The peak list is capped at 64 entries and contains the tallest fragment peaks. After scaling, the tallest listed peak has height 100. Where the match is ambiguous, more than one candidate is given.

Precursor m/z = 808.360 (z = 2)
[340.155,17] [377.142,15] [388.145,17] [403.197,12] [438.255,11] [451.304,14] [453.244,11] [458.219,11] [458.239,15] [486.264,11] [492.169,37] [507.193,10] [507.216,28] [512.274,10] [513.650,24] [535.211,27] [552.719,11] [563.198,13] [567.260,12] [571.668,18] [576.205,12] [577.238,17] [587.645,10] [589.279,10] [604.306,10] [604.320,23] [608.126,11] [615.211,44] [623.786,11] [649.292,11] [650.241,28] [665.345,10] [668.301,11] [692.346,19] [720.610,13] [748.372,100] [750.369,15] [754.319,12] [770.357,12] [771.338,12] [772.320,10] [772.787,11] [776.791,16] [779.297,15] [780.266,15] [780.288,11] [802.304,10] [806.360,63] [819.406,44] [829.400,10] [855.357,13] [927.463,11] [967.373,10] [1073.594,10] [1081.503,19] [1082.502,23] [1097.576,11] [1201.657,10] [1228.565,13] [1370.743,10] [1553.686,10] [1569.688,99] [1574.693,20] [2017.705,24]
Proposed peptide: SANDFDFAGSFQGPR
P(correct): 90%
Calculated mass: 1614.7063 Da; Explained intensity: 33%; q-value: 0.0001; Taxon: Bos taurus; Neutral mass: 1614.705 Da
Assigned peaks:
[340.155,17](?) [377.142,15](NDF internal) [388.145,17](b4) [403.197,12](?) [438.255,11](?) [451.304,14](?) [453.244,11](?) [458.219,11](?) [458.239,15](?) [486.264,11](?) [492.169,37](NDFD internal) [507.193,10](?) [507.216,28](a5) [512.274,10](?) [513.650,24](?) [535.211,27](b5) [552.719,11](?) [563.198,13](?) [567.260,12](?) [571.668,18](?) [576.205,12](?) [577.238,17](?) [587.645,10](?) [589.279,10](?) [604.306,10](?) [604.320,23](y5) [608.126,11](?) [615.211,44](?) [623.786,11](?) [649.292,11](?) [650.241,28](b6) [665.345,10](?) [668.301,11](?) [692.346,19](?) [720.610,13](?) [748.372,100](y7) [750.369,15](?) [754.319,12](?) [770.357,12](?) [771.338,12](?) [772.320,10](?) [772.787,11](?) [776.791,16](?) [779.297,15](b7-H2O) [780.266,15](?) [780.288,11](b7-NH3) [802.304,10](?) [806.360,63](?) [819.406,44](y8) [829.400,10](?) [855.357,13](?) [927.463,11](?) [967.373,10](?) [1073.594,10](?) [1081.503,19](y10) [1082.502,23](y10 isotope) [1097.576,11](?) [1201.657,10](?) [1228.565,13](y11) [1370.743,10](?) [1553.686,10](?) [1569.688,99](?) [1574.693,20](?) [2017.705,24](?)

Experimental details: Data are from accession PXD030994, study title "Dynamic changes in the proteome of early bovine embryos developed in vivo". Sample organism: Bos taurus. Sample conditions: strain: Holstein (donor dams); material: pooled embryos; setting: developed in vivo; time: blastocyst. Cleaved with trypsin. The mass spectrometer used for acquisition was timsTOF Pro.